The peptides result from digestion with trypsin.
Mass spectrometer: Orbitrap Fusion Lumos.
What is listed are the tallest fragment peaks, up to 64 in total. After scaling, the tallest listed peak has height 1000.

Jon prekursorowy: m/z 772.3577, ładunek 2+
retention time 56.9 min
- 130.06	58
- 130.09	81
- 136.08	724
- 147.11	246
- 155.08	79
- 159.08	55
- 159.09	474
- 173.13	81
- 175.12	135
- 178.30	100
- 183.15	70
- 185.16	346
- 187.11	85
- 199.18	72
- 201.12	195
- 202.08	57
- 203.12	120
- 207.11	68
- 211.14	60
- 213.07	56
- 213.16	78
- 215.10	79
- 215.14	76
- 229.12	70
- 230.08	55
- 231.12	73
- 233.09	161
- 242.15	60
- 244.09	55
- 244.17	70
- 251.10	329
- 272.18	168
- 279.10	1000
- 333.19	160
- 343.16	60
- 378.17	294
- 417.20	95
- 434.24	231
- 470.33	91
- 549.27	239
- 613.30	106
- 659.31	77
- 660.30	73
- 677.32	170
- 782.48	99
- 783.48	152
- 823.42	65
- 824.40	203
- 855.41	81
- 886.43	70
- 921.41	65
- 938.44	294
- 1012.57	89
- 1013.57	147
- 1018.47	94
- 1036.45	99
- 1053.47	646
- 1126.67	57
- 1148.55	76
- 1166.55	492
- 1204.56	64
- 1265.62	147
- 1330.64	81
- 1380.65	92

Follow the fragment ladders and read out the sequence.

The precursor ion at m/z 772.3577 carries charge 2+, so its neutral mass is 1542.701 Da.

y-ion series, C-terminus onward, starting at 19.018 (water plus a proton):
y1 147.11: +128.09 = K
y2 333.19: +186.08 = W
y3 434.24: +101.05 = T
y4 549.27: +115.03 = D
y5 677.32: +128.05 = Q
y6 824.40: +147.08 = F
y7 938.44: +114.04 = N
y8 1053.47: +115.03 = D
y9 1166.55: +113.08 = L/I
y10 1265.62: +99.07 = V
y11 1380.65: +115.03 = D
From the last y ion up to MH+: 163.06 = Y

The b series goes from the N-terminus, and its starting value is a proton (1.007):
b2 279.10: +278.09 = a gap that fits D + Y, or F + M, or M + M(+15.99) (order open)
b3 378.17: +99.07 = V

The spectrum is assigned to YDVIDNFQDTWK, calculated mass 1542.699 Da. Telling L from I takes more than these masses.

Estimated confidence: 0.99
Marked peaks: 279.10 = b(2) | 136.08 = immonium Y | 1053.47 = y(8) | 1166.55 = y(9) | 159.09 = immonium W | 185.16 = internal-VI-CO | 251.10 = a(2) | 938.44 = y(7) | 378.17 = b(3) | 147.11 = y(1) | 549.27 = y(4) | 434.24 = y(3) | 824.40 = y(6) | 201.12 = internal-ID-CO | 677.32 = y(5) | 333.19 = y(2) | 1265.62 = y(10) | 1036.45 = y(8)-NH3 | 1380.65 = y(11) | 187.11 = internal-DV-CO | 130.09 = y(1)-NH3 | 215.10 = internal-DV | 213.16 = internal-VI | 659.31 = y(5)-H2O | 1148.55 = y(9)-H2O | 660.30 = y(5)-NH3 | 229.12 = internal-ID | 921.41 = y(7)-NH3 | 343.16 = internal-IDN | 202.08 = internal-DN-CO | 244.09 = internal-QD | 230.08 = internal-DN